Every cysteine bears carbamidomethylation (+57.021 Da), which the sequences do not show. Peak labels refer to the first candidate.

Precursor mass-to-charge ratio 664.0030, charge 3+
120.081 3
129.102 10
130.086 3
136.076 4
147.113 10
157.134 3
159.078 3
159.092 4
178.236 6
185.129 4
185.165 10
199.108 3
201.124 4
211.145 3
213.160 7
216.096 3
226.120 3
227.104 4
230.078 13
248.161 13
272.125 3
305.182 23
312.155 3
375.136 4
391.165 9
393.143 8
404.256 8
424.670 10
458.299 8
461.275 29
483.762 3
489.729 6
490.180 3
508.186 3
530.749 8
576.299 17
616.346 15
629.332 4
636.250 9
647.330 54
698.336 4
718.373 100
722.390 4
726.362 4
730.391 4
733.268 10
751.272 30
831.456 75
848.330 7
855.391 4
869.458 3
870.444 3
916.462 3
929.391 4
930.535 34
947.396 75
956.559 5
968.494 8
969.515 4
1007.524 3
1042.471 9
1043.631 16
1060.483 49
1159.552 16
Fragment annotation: 147.113 (y1 +K) | 248.161 (y2 +T) | 305.182 (y3 +G) | 404.256 (y4 +V) | 461.275 (y5 +G) | 576.299 (y6 +D) | 647.330 (y7 +A) | 718.373 (y8 +A) | 831.456 (y9 +L) | 930.535 (y10 +V) | 916.462 (y18^2) | 159.078 (b2 +TG) | 508.186 (b5 +SMM) | 636.250 (b6 +Q) | 751.272 (b7 +D) | 848.330 (b8 +P) | 947.396 (b9 +V) | 1060.483 (b10 +L) | 1159.552 (b11 +V) | 129.102 (y1-H2O) | 130.086 (y1-NH3) | 629.332 (y7-H2O) | 490.180 (b5-H2O) | 733.268 (b7-H2O) | 929.391 (b9-H2O) | 1042.471 (b10-H2O) | 157.134 (internal LA-CO) | 185.129 (internal LA) | 185.165 (internal VL-CO) | 213.160 (internal VL) | 272.125 (internal DGV) | 312.155 (internal DPV) | 375.136 (internal MQD)
First choice: TGSMMQDPVLVLAADGVGTK [very strong]
Mods: none; Molecular formula: C84H144N22O29S2; Mass error: -2.0 ppm; Bonds covered: 16 of 19; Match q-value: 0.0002

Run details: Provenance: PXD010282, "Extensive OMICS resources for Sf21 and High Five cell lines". Species in the dataset: Spodoptera frugiperda and Trichoplusia ni. The sample: strain: High Five; material: cells; extract: tryptic peptides, high pH reversed-phase prefractionated; method: MaxQuant Andromeda peak list, HCD FTMS. Digest: trypsin. Fragment peaks have been charge-reduced to 1+ wherever their charge could be determined.